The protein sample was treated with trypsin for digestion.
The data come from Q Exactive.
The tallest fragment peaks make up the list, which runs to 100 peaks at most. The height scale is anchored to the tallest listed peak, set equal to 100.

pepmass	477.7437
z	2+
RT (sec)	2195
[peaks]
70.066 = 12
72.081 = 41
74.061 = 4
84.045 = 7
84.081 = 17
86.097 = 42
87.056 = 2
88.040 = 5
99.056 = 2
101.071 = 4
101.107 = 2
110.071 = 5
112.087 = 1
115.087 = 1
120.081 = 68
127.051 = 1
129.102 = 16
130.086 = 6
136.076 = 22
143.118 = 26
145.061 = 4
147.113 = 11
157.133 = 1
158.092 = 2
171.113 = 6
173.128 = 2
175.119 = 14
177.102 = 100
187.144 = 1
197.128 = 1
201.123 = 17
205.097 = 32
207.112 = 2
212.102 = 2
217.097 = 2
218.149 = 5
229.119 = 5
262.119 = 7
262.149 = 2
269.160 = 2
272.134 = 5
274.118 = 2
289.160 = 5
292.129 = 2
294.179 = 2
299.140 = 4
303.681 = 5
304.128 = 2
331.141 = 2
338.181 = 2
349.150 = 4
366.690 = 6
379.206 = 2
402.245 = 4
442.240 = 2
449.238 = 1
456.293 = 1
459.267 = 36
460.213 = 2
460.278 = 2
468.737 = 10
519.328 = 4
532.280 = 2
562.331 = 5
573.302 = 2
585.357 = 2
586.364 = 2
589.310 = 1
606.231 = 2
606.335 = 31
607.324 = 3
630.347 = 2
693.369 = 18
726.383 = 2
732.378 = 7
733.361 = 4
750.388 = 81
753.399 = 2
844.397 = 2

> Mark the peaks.
| m/z | ion |
|---|---|
| 175.119 | y1 |
| 289.160 | y2 |
| 402.245 | y3 |
| 459.267 | y4 |
| 606.335 | y5 |
| 693.369 | y6 |
| 750.388 | y7 |
| 205.097 | b2 |
| 262.119 | b3 |
| 349.150 | b4 |
| 158.092 | y1-NH3 |
| 272.134 | y2-NH3 |
| 442.240 | y4-NH3 |
| 589.310 | y5-NH3 |
| 338.181 | y6-H2O²⁺ |
| 732.378 | y7-H2O |
| 733.361 | y7-NH3 |
| 366.690 | y7-H2O²⁺ |
| 331.141 | b4-H2O |
| 177.102 | a2 |
| 468.737 | precursor-H2O²⁺ |
| 127.051 | internal GS-H2O |
| 143.118 | internal GL-CO |
| 145.061 | internal GS |
| 171.113 | internal GL |
| 274.118 | internal FGS-H2O |
| 292.129 | internal FGS |
| 86.097 | immonium L/I |
| 87.056 | immonium N |
| 112.087 | immonium R-NH3 |
| 120.081 | immonium F |

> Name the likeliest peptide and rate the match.
GFGSFGLNR
Confidence: secure
Other possibilities: none in contention